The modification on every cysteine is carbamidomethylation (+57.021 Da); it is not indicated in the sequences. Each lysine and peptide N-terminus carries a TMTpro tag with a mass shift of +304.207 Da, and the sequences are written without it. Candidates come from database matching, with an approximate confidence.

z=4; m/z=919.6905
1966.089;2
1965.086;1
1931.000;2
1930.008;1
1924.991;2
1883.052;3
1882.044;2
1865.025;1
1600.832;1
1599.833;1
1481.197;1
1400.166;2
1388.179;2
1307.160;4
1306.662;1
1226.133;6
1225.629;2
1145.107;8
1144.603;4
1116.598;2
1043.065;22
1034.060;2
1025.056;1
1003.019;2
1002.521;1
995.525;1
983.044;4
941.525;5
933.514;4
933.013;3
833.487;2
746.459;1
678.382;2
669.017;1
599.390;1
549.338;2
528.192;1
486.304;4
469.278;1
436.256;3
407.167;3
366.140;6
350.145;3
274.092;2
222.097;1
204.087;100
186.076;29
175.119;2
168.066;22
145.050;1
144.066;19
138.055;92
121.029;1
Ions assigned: 175.119 y1 +R, 486.304 y4 +PTL, 599.390 y5 +L, 746.459 y6 +F, 833.487 y7 +S, 436.256 b1 +M, 549.338 b2 +I, 678.382 b3 +E, 469.278 y4-NH3, 138.055 ox HexNAc fragment, 144.066 ox HexNAc fragment, 168.066 ox HexNAc-2H2O, 186.076 ox HexNAc-H2O, 204.087 ox HexNAc, 366.140 ox HexHexNAc, 528.192 ox Hex2HexNAc, 941.525 Y0(2+), 1043.065 Y1(2+), 1144.603 Y2(2+), 1225.629 Y3(2+), 1306.662 Y4(2+), 1882.044 Y0, 1145.107 Y2(2+) iso1, 1226.133 Y3(2+) iso1, 1883.052 Y0 iso1
Interpretation: MIENGSLSFLPTLR plus an N-glycan near 1794 Da; its composition is open
Confidence in the match: 90%
Next best: -

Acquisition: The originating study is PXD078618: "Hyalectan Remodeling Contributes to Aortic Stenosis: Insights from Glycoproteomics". The sample originates from Homo sapiens. Experimental condition: material: aortic valve leaflet; extract: guanidine HCl extract, glycopeptide enriched (HILIC-Z); multiplexed groups: control valve, noncalcified and calcified regions of diseased valve, pooled reference. Digestion enzyme: trypsin. For these measurements the instrument was Orbitrap Ascend and fragmentation was done by HCD.